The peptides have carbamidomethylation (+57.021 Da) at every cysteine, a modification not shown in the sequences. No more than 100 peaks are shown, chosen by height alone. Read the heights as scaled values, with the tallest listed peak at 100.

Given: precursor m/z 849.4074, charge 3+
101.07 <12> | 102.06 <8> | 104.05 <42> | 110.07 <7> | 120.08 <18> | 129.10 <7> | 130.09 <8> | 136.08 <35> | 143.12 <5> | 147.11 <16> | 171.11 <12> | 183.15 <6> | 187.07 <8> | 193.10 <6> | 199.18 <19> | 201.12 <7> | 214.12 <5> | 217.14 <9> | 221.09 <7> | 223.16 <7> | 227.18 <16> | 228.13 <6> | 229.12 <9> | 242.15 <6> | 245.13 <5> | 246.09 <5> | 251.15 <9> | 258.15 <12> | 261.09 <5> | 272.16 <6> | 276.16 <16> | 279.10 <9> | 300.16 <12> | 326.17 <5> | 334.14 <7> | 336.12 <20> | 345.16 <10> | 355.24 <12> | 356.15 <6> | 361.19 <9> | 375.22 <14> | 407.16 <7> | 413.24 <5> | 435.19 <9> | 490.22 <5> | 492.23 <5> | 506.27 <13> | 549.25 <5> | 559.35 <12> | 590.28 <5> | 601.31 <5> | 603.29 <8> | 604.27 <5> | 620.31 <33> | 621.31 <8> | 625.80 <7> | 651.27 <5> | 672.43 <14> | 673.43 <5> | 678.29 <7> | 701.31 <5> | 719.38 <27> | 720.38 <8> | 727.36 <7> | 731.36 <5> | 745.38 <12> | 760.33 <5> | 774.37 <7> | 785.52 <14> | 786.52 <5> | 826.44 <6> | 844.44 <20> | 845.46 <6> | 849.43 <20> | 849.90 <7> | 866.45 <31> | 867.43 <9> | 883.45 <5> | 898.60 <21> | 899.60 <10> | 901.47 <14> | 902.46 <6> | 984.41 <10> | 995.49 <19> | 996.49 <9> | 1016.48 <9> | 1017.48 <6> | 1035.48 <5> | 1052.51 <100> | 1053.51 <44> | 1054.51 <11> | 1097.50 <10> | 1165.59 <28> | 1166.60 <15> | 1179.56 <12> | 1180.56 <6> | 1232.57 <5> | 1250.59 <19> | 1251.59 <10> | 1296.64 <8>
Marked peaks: 1052.51 is y9 | 1053.51 is y9 isotope | 104.05 is imm. M | 136.08 is imm. Y | 620.31 is y5 | 866.45 is y7 | 1165.59 is y10 | 719.38 is y6 | 844.44 is b8 | 336.12 is internal GYD | 199.18 is a2 | 995.49 is y8 | 1250.59 is b12 | 120.08 is imm. F | 227.18 is b2 | 147.11 is y1 | 276.16 is y2 | 1166.60 is y10 isotope | 901.47 is b9 | 375.22 is y3 | 506.27 is y4 | 355.24 is b3 | 745.38 is b7 | 258.15 is y2-H2O | 300.16 is internal LGE | 101.07 is imm. Q | 1179.56 is b11 | 1054.51 is y9 2nd isotope | 345.16 is internal VNM | 1251.59 is b12 isotope | 361.19 is internal FVN | 229.12 is internal EV | 279.10 is internal YD | 217.14 is internal ML-CO | 435.19 is internal VGYD | 996.49 is y8 isotope | 603.29 is y5-NH3 | 130.09 is y1-NH3 | 621.31 is y5 isotope | 720.38 is y6 isotope | 187.07 is internal DA | 1296.64 is y11 | 102.06 is imm. E | 407.16 is internal GYDA | 334.14 is internal GEF | 129.10 is y1-H2O | 221.09 is internal GY | 201.12 is internal EV-CO | 727.36 is b7-H2O | 193.10 is internal GY-CO | 902.46 is b9 isotope | 242.15 is internal LQ | 1180.56 is b11 isotope | 214.12 is internal VN | 1232.57 is b12-H2O | 883.45 is b9-H2O | 246.09 is internal NM | 245.13 is internal ML | 492.23 is internal FVNM | 1035.48 is y9-NH3
Suggested sequence: ILQSSSEVGYDAMLGEFVNMVEK (99%)
Mods: none; Backbone bonds with an ion: 17 of 22; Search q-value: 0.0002; Protein match: 60 kDa heat shock protein, mitochondrial (HSPD1, Q5ZL72); Protein positions: 494-516; Organism: Gallus gallus; Measured neutral mass: 2545.200 Da; Stretches of unproven order: S4-E7, Y10-D11
Probably mixed in: VATAQDDITGDGTTSNVLIIGELLK (3+, m/z 848.79): 171.11 is b2 | 272.16 is b3 | 559.35 is y5 | 672.43 is y6 | 701.31 is b7 | 785.52 is y7 | 898.60 is y8

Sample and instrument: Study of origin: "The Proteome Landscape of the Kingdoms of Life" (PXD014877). Sample conditions: organism: Gallus gallus; fraction: high-pH fraction 7. Proteins were proteolysed with trypsin. The peptide ions were fragmented by HCD; the mass spectrometer was Q Exactive.